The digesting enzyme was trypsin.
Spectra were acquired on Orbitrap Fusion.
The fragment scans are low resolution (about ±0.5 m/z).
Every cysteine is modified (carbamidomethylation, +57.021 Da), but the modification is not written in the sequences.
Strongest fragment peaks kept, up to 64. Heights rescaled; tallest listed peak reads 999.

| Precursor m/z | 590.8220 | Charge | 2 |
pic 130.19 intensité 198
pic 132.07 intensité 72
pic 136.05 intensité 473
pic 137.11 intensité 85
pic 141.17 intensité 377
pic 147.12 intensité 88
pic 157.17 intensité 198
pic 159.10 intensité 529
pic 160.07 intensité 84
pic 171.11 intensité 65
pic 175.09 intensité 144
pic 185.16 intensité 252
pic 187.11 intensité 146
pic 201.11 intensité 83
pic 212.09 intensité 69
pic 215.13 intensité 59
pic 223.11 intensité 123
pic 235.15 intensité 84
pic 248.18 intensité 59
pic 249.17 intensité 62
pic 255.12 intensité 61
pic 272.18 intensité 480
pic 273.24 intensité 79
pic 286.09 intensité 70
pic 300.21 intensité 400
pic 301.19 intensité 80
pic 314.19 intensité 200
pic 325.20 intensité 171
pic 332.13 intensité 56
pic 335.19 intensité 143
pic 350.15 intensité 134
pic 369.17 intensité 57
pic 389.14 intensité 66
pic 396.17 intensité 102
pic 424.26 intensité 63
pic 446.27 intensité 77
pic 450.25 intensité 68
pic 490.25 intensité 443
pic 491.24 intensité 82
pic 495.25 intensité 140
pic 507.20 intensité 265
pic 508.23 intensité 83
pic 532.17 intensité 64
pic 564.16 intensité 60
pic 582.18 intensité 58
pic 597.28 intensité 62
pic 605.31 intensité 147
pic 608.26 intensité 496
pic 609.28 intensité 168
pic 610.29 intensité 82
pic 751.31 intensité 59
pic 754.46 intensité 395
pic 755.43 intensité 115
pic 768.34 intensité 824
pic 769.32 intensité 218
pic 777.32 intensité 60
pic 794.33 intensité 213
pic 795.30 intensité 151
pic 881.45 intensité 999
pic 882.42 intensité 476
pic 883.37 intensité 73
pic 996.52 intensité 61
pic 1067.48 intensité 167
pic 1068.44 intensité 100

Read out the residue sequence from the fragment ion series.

The precursor at m/z 590.8220 with charge 2+ has a neutral mass of 1179.629 Da.

Reading from the C-terminal end, the y series starts at water plus a proton (19.018):
y1 175.09: +156.07 = R
y3 389.14: +214.05 = a mass that would fit D + V, or L/I + T
y4 490.25: +101.11 = T
y5 605.31: +115.06 = D
y6 768.34: +163.03 = Y
y7 881.45: +113.11 = L/I
y8 1067.48: +186.03 = W
Spacing between the final y ion and MH+: 113.16 = L/I

Together the steps give LWLYDT{214.05}R, with each open stretch written as its mass. Any L could be I.

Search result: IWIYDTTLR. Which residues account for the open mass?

- TL: calculated 214.132, observed 214.05
Calculated mass 1179.629 Da; observed 1179.629 Da.

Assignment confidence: 99%
Ions assigned: {"136.05": "imm(Y)", "157.17": "y1-18", "159.10": "imm(W)", "175.09": "y1", "272.18": "a2", "300.21": "b2", "389.14": "y3", "396.17": "b3-17", "490.25": "y4", "491.24": "y4 isotope", "605.31": "y5", "751.31": "y6-17", "768.34": "y6", "769.32": "y6 isotope", "881.45": "y7", "882.42": "y7 isotope", "1067.48": "y8", "1068.44": "y8 isotope"}